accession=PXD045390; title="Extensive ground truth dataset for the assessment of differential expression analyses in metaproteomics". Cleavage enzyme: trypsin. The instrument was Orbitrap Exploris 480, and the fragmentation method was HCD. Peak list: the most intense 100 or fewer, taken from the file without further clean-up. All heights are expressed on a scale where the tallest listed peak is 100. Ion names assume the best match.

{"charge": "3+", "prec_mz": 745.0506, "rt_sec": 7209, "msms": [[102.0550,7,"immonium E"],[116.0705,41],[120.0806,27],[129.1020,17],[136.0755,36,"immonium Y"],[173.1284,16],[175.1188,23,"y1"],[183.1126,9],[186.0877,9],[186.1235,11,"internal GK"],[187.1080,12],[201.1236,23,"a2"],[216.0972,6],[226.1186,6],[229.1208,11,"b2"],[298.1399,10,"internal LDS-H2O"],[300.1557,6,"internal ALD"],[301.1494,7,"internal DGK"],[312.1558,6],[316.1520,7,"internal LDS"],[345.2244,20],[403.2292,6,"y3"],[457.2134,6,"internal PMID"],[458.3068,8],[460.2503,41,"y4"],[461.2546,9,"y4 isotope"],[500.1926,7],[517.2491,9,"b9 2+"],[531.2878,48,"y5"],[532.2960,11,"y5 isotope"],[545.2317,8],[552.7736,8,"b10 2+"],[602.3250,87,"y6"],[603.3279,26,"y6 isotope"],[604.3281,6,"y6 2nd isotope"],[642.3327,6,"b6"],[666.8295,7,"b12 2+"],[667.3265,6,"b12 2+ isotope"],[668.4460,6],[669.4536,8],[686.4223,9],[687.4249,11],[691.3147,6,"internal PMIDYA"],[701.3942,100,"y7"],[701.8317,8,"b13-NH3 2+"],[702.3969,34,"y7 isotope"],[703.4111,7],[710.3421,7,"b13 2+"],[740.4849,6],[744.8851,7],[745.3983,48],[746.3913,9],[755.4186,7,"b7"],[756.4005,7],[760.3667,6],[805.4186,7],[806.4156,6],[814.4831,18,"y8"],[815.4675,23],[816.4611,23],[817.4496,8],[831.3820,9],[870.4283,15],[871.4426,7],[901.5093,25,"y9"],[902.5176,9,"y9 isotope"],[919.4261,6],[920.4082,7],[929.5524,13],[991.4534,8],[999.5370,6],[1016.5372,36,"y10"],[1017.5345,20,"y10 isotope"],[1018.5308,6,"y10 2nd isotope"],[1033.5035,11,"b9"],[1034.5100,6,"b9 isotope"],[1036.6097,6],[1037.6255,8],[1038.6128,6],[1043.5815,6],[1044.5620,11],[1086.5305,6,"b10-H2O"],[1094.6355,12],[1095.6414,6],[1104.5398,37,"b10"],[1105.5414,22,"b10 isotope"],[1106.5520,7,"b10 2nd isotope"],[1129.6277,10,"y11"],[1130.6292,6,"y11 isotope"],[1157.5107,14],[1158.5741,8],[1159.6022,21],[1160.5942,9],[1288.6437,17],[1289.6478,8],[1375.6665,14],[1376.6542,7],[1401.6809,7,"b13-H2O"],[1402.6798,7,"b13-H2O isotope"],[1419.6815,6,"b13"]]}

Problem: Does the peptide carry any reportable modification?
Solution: No, there is none to report.

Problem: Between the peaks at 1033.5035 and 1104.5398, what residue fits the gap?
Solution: Gap 71.0363: alanine (A), residue mass 71.0371.

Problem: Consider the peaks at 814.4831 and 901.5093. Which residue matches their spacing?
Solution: The match is serine (S): gap 87.0262, residue mass 87.0320.

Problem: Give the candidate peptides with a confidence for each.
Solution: IDGKPMIDYALDSLVAAGVER (90%)